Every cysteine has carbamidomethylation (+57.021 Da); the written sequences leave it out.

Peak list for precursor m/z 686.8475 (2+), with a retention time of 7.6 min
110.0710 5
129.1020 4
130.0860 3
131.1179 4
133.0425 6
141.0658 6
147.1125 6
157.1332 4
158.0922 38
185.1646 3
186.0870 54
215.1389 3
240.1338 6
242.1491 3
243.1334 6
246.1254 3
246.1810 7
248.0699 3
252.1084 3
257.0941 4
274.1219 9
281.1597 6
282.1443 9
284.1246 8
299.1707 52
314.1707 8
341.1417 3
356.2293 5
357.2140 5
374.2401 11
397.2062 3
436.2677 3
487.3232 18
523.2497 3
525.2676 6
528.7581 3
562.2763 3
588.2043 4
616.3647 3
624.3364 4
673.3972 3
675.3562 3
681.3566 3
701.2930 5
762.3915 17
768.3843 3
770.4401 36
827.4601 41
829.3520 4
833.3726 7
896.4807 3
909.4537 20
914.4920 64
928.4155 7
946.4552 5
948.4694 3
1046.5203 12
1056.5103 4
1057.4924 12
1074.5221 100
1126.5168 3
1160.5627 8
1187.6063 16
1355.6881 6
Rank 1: NAICSGPGELQVK
Probability: 99%
Competing matches: none close
Formula: C57H97N17O20S
Theoretical neutral mass: 1371.6816 Da
Bonds covered: 10 of 12
Stretches of unproven order: N1-A2, P7-G8
Peak labels: [(129.10, "y1-H2O"), (130.09, "y1-NH3"), (133.04, "immonium C(cam)"), (147.11, "y1"), (158.09, "a2"), (186.09, "b2"), (215.14, "internal-EL-CO"), (242.15, "internal-LQ"), (243.13, "internal-EL"), (246.13, "internal-IC-CO"), (246.18, "y2"), (248.07, "internal-CS"), (274.12, "internal-IC"), (281.16, "b3-H2O"), (282.14, "b3-NH3"), (284.12, "internal-PGE"), (299.17, "b3"), (356.23, "y3-H2O"), (357.21, "y3-NH3"), (374.24, "y3"), (397.21, "internal-PGEL"), (487.32, "y4"), (525.27, "internal-PGELQ"), (528.76, "y10-H2O++"), (616.36, "y5"), (624.34, "internal-PGELQV"), (770.44, "y7"), (827.46, "y8"), (896.48, "y9-H2O"), (914.49, "y9"), (1056.51, "y10-H2O"), (1057.49, "y10-NH3"), (1074.52, "y10"), (1187.61, "y11")]

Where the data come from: Cell lysates digested, peptides fractionated into many fractions (possibly stable isotope labelled), analysed by LC-MS/MS on an Orbitrap Fusion Lumos; reanalysed with MaxQuant. Recorded for this sample: material: cells. Digestion was done with trypsin. Instrument used: Orbitrap Fusion Lumos.